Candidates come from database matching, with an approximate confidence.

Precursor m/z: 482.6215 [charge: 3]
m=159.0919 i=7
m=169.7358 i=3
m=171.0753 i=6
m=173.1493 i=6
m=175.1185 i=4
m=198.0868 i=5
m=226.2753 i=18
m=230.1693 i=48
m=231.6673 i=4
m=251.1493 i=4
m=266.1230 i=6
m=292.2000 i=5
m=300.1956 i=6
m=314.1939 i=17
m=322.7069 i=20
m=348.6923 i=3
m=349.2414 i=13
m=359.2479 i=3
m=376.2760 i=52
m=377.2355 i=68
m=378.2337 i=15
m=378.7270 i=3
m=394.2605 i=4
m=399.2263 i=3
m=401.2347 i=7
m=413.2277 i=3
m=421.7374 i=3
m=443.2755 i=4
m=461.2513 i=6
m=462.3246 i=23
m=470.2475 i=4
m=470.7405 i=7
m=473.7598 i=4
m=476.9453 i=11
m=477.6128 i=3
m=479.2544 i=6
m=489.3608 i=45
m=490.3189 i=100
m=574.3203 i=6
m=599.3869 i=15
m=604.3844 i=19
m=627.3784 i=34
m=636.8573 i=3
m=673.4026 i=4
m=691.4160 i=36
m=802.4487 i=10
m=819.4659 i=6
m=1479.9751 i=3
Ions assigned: y1 at 376.2760; y2 at 489.3608; y3 at 604.3844; y4 at 691.4160; y5 at 819.4659; b1 at 377.2355; b2 at 490.3189; b3 at 627.3784; b3^2 at 314.1939; b5^2 at 421.7374; b6^2 at 479.2544; y1-NH3 at 359.2479; y4-H2O at 673.4026; y5-NH3 at 802.4487; y5-H2O^2 at 401.2347; b5-NH3^2 at 413.2277; b6-H2O^2 at 470.2475; b6-NH3^2 at 470.7405; a1 at 349.2414; a2 at 462.3246; a3 at 599.3869; precursor-NH3^3 at 476.9453; IH internal at 251.1493; HQ internal at 266.1230; cleaved tag at 230.1693
Putative peptide: (+229.16)-FIHQSDLK(+229.16)
Reliability: 99%
Not ruled out: none close
Modifications: a TMT 6/10/11-plex tag on the N-terminus and a TMT 6/10/11-plex tag on K8; Error: -1.2 ppm; Explained intensity: 79%; Backbone bonds with an ion: 7 of 7; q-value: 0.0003; Species: Homo sapiens; Precursor neutral mass: 1444.843 Da

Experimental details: Sampled organism(s): Homo sapiens. Enzyme used for proteolysis: trypsin. Instrument and fragmentation method: Orbitrap Fusion, HCD.